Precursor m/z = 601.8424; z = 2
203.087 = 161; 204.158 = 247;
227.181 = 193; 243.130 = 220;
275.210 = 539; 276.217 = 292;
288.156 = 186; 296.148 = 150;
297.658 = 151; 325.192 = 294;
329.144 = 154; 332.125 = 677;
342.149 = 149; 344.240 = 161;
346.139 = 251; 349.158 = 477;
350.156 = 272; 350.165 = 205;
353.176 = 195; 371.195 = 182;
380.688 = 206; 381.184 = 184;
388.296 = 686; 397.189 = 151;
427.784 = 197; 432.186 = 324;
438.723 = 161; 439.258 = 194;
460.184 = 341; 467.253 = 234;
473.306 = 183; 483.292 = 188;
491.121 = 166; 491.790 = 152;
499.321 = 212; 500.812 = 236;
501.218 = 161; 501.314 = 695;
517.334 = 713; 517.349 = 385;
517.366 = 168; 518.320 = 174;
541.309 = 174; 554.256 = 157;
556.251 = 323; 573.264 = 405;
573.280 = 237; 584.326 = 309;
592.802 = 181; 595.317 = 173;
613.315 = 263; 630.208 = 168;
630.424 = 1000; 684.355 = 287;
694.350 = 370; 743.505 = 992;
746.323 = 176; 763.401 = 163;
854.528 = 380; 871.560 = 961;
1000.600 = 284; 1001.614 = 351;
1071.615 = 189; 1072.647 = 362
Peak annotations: b2 (203.087), y2 (275.210), internal AEQ (329.144), b3 (332.125), internal EQI (371.195), y3 (388.296), b4 (460.184), y4-18 (499.321), y8^2 (500.812), y4 (517.334), b5-17 (556.251), b5 (573.264), y5 (630.424), y6 (743.505), y7-17 (854.528), y7 (871.560), y8 (1000.600)
Leading candidate: MAEQILELKK [very strong]
Elemental formula: C53H95N13O16S
Mass error: -3.2 ppm
Explained intensity: 43%
Cleavages seen: 7 of 9
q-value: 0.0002
Neutral mass: 1201.670 Da

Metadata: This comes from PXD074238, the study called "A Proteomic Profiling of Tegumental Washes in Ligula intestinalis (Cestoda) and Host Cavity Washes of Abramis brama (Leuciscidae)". The digestion used trypsin. The data come from timsTOF Pro.